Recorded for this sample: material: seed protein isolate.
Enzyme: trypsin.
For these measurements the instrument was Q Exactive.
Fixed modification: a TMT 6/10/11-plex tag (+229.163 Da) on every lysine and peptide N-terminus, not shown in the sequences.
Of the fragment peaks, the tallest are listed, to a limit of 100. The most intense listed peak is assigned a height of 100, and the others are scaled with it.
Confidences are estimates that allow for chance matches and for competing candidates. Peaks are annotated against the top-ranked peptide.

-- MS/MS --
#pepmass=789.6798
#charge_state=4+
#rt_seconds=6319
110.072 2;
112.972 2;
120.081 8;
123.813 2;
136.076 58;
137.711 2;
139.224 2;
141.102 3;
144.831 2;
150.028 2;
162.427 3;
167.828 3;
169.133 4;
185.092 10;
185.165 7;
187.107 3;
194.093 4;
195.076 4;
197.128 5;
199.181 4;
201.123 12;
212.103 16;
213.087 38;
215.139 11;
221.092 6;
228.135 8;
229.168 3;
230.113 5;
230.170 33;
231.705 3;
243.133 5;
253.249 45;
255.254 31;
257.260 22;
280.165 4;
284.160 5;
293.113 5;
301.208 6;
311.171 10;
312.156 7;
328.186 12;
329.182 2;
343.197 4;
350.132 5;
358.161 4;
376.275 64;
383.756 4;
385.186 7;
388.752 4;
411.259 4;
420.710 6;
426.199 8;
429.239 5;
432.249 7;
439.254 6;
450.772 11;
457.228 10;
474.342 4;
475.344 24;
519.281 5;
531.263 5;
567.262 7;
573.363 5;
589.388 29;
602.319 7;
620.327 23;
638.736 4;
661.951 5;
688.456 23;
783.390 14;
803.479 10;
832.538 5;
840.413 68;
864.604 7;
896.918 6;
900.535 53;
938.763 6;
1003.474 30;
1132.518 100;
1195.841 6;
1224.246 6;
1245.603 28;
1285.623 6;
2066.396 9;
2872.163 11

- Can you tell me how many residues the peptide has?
  It has 24 residues.

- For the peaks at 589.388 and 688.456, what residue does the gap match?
  The spacing of 99.068 matches valine (V), whose residue mass is 99.068.

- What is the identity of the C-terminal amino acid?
  It is lysine (K).

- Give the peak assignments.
  y1	376.275
y2	475.344
y3	589.388
y4	688.456
y5	803.479
y6	900.535
y6 2+	450.772
b1	301.208
b2	432.249
b3	519.281
b4	620.327
b5	783.390
b6	840.413
b7	1003.474
b8	1132.518
b9	1245.603
b4-H2O	602.319
int(PD-CO)	185.092
int(TL-H2O)	197.128
int(QT-H2O)	212.103
int(PD)	213.087
int(TL)	215.139
int(YG)	221.092
int(VQ)	228.135
int(QT)	230.113
int(EI)	243.133
int(YE)	293.113
int(VQT-H2O)	311.171
int(PDV)	312.156
int(IVD)	328.186
int(VQT)	329.182
int(QTL)	343.197
int(GYE)	350.132
int(DIE)	358.161
int(PDVN)	426.199
int(VDIE)	457.228
immonium Y	136.076
intact tag	230.170

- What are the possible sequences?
  AMSTYGYEIVQTLIVDIEPDVNVK (prob. 99%)

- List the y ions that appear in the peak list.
  y1, y2, y3, y4, y5 and y6.

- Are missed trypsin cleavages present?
  No missed sites.

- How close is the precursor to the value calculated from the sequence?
  m/z (calc) = 789.6792; error = +0.7 ppm.